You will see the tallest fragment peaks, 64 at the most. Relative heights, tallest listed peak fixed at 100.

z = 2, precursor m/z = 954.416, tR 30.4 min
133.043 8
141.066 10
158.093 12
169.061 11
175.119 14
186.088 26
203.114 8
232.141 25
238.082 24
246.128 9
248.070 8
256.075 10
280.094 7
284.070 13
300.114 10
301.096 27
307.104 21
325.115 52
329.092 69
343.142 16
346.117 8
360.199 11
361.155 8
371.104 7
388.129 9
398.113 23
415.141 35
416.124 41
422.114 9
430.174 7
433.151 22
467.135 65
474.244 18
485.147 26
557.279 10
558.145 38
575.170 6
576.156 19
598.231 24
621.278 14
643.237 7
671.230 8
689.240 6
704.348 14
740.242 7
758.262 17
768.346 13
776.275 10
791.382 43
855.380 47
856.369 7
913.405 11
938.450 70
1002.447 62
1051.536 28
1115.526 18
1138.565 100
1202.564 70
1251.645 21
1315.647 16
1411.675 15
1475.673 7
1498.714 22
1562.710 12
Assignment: (cam)-QC(cam)SC(cam)ISIFSFM(ox)NQGR
Confidence in the match: 65%
Other possibilities: nothing close
Measured neutral mass: 1906.817 Da
Fragment annotation: 133.043: imm(C(cam)), 158.093: a(1), 175.119: y(1), 186.088: b(1), 232.141: y(2), 248.070: int(C(cam)S), 329.092: b(2)-17, 343.142: int(SC(cam)I-18), 346.117: b(2), 360.199: y(3), 361.155: int(SC(cam)I), 415.141: b(3)-18, 416.124: b(3)-17, 433.151: b(3), 474.244: y(4), 557.279: y(5)-64, 575.170: b(4)-18, 576.156: b(4)-17, 621.278: y(5), 689.240: b(5)-17, 704.348: y(6)-64, 768.346: y(6), 776.275: b(6)-17, 791.382: y(7)-64, 855.380: y(7), 938.450: y(8)-64, 1002.447: y(8), 1051.536: y(9)-64, 1115.526: y(9), 1138.565: y(10)-64, 1202.564: y(10), 1251.645: y(11)-64, 1315.647: y(11), 1411.675: y(12)-64, 1475.673: y(12), 1498.714: y(13)-64, 1562.710: y(13)

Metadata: Organism: Corallium rubrum. Sample conditions: material: axial skeleton; extract: insoluble organic matrix (acetic acid insoluble); setting: aquarium-cultured colonies, 18 °C seawater. Proteins were cut into peptides with trypsin. Instrument of acquisition: Q Exactive HF.